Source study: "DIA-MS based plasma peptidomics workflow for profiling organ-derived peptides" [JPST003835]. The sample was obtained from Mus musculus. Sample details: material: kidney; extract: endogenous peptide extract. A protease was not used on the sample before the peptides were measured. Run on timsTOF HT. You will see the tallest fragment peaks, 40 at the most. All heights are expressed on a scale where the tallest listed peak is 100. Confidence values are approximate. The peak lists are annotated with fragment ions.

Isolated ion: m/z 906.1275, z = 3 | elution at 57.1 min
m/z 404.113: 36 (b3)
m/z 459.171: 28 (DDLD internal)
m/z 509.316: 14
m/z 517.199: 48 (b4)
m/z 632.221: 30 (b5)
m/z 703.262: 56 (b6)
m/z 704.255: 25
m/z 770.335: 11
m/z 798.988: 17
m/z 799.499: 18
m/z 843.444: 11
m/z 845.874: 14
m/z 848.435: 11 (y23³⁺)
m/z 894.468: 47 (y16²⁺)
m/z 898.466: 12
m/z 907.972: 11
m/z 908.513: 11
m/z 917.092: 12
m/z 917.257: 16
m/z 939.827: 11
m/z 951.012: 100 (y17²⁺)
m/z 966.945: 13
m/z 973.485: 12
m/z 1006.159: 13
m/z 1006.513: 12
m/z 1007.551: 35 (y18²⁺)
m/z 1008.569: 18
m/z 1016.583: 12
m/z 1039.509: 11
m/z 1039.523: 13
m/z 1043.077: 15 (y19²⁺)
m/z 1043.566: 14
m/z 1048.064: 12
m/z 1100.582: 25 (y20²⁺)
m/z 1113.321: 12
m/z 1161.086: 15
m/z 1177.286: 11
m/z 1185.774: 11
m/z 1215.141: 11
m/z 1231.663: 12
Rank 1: (ac)-MDDLDALLADLESTTSHISKRPVF
Certainty: highly likely, 90%
Alternative assignments: none found
Modified residues: acetylation on the N-terminus
Theoretical neutral mass: 2715.3425 Da
Precursor neutral mass: 2715.361 Da
Residues whose order the peaks leave open: A9-F24